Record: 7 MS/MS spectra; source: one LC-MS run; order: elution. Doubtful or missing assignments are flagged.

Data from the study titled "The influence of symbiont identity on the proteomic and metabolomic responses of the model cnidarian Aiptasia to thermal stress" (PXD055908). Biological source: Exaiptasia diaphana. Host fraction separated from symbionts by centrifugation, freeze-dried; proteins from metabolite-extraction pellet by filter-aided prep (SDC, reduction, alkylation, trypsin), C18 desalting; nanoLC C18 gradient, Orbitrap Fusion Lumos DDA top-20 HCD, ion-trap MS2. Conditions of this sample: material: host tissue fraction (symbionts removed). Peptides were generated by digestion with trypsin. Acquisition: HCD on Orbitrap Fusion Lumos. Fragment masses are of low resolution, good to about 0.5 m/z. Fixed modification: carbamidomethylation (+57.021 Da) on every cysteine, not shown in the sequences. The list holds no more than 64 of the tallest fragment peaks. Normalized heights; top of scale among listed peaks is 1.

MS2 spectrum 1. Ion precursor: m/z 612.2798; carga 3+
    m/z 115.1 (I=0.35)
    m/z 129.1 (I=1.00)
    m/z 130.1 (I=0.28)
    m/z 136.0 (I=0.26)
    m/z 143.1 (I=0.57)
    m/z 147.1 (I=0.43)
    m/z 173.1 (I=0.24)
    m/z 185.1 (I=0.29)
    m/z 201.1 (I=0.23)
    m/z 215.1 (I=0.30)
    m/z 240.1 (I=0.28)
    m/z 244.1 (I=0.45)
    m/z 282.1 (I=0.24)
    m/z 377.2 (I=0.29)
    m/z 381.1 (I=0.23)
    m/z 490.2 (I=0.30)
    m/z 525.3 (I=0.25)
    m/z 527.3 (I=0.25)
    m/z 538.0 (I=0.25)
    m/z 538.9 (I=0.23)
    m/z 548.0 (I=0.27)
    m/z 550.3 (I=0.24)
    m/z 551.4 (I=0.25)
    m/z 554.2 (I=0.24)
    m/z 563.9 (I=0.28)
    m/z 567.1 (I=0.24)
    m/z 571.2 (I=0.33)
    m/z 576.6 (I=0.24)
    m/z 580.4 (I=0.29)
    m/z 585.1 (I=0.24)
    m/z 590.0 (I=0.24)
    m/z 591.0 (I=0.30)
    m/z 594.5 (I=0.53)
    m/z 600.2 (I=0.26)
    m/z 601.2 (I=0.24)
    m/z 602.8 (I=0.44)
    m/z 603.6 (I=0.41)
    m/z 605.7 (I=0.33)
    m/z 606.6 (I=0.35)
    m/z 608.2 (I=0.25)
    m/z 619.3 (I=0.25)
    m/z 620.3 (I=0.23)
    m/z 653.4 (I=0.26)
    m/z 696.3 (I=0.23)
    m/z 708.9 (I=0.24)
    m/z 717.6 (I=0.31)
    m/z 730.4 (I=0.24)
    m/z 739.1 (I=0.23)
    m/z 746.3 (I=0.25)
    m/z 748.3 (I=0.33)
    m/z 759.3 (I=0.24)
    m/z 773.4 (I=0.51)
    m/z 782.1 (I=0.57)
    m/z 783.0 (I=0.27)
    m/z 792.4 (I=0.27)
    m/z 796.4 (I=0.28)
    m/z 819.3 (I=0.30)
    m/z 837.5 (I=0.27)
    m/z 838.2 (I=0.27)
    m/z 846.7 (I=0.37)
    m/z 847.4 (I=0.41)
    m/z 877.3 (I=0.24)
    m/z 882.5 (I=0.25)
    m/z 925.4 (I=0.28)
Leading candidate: unknown
Precursor neutral mass: 1833.818 Da

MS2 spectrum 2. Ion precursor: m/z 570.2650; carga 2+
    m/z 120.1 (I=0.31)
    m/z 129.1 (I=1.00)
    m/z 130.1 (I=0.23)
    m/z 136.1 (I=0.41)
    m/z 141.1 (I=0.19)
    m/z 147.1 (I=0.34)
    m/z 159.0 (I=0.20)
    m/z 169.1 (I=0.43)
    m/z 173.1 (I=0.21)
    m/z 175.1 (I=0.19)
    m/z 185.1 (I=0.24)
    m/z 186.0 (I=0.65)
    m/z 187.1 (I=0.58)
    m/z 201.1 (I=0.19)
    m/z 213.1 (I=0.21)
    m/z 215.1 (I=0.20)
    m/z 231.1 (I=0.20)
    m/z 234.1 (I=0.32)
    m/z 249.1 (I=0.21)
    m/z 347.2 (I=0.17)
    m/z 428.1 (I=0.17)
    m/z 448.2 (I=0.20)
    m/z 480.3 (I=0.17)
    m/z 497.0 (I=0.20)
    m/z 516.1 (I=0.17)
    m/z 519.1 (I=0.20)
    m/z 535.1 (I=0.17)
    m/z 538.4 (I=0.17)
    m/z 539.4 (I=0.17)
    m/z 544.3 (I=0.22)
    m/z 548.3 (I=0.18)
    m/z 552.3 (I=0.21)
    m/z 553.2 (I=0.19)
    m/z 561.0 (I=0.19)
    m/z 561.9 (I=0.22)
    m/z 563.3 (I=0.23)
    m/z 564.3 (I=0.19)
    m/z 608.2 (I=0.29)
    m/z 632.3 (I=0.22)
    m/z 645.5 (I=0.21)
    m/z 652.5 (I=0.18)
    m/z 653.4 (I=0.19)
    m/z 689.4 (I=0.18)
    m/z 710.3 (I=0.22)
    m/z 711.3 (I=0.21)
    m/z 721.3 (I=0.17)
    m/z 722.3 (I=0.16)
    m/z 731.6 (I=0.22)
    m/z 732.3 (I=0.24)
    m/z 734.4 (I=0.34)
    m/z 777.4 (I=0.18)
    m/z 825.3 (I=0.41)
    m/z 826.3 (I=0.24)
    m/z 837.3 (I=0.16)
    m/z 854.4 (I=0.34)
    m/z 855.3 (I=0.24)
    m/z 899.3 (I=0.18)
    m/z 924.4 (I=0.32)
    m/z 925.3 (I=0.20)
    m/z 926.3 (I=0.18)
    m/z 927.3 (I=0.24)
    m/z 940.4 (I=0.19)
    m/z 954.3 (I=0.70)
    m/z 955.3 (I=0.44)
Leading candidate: GQEDFDTISK [near certain, 99%]
Molecular formula: C48H74N12O20; Precursor error: +1.1 ppm; Explained intensity: 34%; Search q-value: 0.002; Precursor neutral mass: 1138.515 Da
Fragment annotation:
- imm F, 120.1
- y1-H2O, 129.1
- y1, 147.1
- b2-NH3, 169.1
- b2, 186.0
- y2, 234.1
- y3, 347.2
- y4, 448.2
- y5, 563.3
- y6, 710.3
- y7, 825.3
- y7 isotope, 826.3
- y8, 954.3
- y8 isotope, 955.3

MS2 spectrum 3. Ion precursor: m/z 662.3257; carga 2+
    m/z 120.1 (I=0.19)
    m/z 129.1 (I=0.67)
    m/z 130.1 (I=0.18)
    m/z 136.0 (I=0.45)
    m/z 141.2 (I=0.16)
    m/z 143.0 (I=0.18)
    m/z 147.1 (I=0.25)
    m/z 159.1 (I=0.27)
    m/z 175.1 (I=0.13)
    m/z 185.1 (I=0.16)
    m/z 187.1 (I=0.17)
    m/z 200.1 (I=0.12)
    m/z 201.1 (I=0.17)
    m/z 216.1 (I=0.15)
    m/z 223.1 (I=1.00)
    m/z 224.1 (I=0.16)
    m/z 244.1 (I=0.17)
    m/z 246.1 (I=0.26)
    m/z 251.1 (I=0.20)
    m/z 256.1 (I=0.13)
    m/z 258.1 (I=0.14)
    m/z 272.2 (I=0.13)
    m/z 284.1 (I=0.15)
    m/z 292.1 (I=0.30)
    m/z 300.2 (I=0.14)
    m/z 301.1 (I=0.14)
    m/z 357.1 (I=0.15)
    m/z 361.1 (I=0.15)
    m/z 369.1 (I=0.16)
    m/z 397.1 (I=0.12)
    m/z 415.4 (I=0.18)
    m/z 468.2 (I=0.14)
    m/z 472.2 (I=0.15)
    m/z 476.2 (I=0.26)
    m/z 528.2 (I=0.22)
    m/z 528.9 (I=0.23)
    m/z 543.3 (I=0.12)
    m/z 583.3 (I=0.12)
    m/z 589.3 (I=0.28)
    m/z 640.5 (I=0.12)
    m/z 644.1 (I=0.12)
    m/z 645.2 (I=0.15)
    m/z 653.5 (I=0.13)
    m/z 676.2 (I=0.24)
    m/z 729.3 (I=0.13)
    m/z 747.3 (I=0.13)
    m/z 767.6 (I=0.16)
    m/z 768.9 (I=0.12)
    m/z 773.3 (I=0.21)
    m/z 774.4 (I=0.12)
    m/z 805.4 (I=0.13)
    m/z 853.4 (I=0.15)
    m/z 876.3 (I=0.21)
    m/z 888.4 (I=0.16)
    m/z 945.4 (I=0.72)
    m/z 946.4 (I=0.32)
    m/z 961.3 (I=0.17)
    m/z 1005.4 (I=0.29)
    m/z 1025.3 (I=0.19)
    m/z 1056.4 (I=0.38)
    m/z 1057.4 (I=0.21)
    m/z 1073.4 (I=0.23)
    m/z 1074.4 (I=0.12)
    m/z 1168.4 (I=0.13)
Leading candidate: SYQGDIAIDDVK [near certain, 99%]
Molecular formula: C57H90N14O22; Precursor error: +1.1 ppm; Explained intensity: 41%; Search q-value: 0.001; Precursor neutral mass: 1322.637 Da
Fragment annotation:
- y1-H2O, 129.1
- imm Y, 136.0
- y1, 147.1
- a2, 223.1
- y2, 246.1
- b2, 251.1
- y3 or b3-H2O, 361.1
- y4, 476.2
- y5, 589.3
- prec-H2O²⁺, 653.5
- y7, 773.3
- y7 isotope, 774.4
- y8, 888.4
- y9, 945.4
- y9 isotope, 946.4
- y10, 1073.4
- y10 isotope, 1074.4

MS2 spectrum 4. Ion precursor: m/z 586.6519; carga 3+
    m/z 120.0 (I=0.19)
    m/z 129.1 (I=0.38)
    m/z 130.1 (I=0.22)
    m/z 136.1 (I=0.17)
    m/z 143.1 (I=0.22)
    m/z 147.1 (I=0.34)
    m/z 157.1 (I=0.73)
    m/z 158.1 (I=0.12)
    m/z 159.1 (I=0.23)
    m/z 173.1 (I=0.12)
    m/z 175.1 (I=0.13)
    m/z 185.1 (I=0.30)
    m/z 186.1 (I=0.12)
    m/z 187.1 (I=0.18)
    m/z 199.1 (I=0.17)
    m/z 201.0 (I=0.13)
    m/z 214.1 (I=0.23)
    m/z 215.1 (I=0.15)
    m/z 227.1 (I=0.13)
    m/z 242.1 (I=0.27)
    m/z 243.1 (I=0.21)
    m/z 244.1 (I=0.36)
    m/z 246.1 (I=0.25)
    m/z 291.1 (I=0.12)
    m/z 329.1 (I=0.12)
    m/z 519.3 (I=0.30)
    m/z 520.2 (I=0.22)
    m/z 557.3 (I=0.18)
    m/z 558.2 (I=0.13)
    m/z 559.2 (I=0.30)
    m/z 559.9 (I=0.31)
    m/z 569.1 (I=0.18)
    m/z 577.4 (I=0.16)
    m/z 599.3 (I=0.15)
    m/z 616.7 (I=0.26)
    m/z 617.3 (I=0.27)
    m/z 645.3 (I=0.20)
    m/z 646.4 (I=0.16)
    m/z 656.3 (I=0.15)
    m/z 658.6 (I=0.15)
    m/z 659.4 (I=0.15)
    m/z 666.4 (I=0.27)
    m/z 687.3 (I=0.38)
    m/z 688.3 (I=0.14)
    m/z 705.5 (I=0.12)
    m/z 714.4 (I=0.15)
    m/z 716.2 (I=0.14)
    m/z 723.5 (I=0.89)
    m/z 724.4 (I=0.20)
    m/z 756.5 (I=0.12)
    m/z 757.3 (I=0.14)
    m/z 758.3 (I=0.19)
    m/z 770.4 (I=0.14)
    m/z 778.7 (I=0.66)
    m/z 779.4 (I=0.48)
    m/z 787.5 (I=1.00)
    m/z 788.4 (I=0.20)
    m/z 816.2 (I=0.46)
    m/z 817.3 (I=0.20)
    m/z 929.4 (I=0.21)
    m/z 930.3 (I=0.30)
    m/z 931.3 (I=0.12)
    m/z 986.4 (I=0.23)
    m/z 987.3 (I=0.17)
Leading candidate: ALQNVDCRPFPTLVK [near certain, 98%]
Molecular formula: C78H128N22O22S; Precursor error: +2.5 ppm; Explained intensity: 33%; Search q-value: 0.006; Precursor neutral mass: 1756.934 Da
Fragment annotation:
- imm F, 120.0
- y1-H2O, 129.1
- y1, 147.1
- a2, 157.1
- b2, 185.1
- y2, 246.1
- y5, 557.3
- y9²⁺, 559.2
- y10²⁺, 616.7
- y11²⁺, 666.4
- y12²⁺, 723.5
- b13²⁺, 757.3
- y13²⁺, 787.5

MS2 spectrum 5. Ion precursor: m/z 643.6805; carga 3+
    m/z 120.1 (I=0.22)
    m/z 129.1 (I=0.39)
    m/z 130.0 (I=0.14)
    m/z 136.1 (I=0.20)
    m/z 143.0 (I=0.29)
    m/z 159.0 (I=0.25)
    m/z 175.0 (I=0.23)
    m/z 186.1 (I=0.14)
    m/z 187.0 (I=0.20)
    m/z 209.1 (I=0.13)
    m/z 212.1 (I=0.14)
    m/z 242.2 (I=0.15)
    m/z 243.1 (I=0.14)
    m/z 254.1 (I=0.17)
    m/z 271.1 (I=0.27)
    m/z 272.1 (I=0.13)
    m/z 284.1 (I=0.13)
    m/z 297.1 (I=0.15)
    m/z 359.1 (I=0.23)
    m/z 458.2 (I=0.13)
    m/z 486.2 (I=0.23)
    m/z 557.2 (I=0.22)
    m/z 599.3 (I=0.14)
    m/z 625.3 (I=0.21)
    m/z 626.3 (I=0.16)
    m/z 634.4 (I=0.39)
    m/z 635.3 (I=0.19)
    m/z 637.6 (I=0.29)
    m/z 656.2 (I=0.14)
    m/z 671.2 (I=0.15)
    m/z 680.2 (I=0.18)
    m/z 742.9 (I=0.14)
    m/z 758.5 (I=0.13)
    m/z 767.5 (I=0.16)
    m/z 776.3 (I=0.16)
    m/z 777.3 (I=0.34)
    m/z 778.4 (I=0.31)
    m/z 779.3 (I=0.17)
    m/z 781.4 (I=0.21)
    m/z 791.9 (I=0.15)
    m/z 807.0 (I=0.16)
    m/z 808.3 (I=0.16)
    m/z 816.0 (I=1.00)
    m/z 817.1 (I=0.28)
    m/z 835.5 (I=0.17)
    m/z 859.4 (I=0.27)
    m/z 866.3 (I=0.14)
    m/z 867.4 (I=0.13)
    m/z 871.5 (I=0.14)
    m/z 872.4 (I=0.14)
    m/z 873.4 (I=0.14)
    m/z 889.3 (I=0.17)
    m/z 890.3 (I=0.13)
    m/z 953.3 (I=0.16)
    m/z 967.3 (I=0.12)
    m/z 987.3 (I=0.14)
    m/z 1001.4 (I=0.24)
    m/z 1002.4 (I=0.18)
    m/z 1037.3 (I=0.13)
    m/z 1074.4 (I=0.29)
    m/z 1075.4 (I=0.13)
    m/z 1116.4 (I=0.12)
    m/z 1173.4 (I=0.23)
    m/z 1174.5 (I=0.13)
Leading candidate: none found
Precursor neutral mass: 1928.020 Da

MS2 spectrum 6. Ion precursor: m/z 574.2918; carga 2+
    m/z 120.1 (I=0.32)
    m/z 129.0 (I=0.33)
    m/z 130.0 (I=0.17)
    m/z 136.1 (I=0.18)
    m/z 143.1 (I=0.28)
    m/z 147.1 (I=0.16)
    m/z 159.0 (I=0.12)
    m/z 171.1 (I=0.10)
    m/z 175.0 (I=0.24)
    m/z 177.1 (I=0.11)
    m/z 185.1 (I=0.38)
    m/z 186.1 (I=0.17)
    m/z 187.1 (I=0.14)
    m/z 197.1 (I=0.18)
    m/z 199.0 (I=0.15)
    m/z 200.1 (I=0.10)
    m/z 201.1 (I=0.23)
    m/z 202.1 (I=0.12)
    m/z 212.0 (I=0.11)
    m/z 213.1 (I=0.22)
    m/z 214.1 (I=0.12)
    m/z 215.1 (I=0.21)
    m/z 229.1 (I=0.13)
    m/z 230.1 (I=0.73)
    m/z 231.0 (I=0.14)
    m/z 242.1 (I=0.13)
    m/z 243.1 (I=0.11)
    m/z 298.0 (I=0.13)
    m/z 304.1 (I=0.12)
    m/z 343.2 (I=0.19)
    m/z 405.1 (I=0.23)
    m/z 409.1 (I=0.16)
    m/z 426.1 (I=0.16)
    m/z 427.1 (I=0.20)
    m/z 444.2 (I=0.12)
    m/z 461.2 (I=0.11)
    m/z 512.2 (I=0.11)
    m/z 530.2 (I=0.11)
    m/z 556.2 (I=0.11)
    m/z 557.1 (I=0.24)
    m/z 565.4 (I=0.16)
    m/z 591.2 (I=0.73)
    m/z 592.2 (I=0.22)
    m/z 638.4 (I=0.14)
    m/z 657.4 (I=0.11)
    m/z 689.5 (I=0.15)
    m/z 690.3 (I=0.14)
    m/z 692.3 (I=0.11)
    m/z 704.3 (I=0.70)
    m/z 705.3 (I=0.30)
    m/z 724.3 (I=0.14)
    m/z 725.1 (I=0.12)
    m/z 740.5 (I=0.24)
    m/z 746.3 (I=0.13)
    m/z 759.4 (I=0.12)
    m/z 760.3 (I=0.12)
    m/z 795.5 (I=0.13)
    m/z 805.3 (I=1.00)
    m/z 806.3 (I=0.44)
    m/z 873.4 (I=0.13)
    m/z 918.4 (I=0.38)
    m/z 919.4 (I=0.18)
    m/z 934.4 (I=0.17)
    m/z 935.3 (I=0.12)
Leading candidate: DNLTLWTER [near certain, 99%]
Molecular formula: C50H78N14O17; Precursor error: +1.8 ppm; Explained intensity: 47%; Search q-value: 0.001; Precursor neutral mass: 1146.569 Da
Fragment annotation:
- imm W, 159.0
- y1, 175.0
- b2-H2O, 212.0
- b2, 230.1
- y2, 304.1
- b3, 343.2
- y3, 405.1
- b4-H2O, 426.1
- b4-NH3, 427.1
- b4, 444.2
- prec-H2O²⁺, 565.4
- y4, 591.2
- y4 isotope, 592.2
- y5, 704.3
- y5 isotope, 705.3
- y6, 805.3
- y6 isotope, 806.3
- y7, 918.4
- y7 isotope, 919.4

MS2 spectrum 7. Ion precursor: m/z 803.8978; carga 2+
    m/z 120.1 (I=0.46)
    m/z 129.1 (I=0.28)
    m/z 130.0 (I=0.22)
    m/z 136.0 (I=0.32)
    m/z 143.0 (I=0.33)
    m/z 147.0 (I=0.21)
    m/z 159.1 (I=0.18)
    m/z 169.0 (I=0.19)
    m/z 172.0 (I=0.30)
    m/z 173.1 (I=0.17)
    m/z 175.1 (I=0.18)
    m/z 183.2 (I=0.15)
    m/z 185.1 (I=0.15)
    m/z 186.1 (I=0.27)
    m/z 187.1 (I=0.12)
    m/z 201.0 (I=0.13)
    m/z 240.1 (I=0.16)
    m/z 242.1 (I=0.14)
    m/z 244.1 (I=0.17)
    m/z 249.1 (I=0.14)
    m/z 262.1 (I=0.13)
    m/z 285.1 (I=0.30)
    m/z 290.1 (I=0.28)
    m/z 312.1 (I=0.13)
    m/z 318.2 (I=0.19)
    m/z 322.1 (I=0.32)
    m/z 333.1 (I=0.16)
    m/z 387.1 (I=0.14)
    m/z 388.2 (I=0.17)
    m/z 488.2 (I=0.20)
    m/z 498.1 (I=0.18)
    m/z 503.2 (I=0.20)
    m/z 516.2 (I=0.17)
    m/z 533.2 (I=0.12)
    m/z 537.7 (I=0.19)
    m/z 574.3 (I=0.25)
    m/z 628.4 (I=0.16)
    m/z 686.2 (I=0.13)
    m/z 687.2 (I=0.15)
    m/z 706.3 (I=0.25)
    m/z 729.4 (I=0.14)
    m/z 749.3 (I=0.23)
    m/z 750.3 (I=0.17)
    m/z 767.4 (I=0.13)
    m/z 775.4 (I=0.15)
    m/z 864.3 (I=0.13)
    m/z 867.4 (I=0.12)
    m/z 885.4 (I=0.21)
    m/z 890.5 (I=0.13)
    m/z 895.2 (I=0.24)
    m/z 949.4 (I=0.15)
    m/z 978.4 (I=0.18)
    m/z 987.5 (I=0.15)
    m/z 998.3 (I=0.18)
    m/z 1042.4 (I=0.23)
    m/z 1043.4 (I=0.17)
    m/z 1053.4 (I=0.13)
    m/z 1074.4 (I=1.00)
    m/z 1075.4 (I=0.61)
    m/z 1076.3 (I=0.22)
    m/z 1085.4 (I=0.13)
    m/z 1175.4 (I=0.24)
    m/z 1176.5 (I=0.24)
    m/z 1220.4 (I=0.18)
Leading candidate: GNLFTPLDTNPDFR [very likely, 90%]
Molecular formula: C72H107N19O23; Precursor error: +1.4 ppm; Explained intensity: 33%; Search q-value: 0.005; Precursor neutral mass: 1605.781 Da
Fragment annotation:
- imm F, 120.1
- b2, 172.0
- y1, 175.1
- b3, 285.1
- y2, 322.1
- b5-NH3 or y4-H2O, 516.2
- b5, 533.2
- y9²⁺, 537.7
- y6, 749.3
- y13²⁺, 775.4
- y7, 864.3
- y9, 1074.4
- y9 isotope, 1075.4
- y10, 1175.4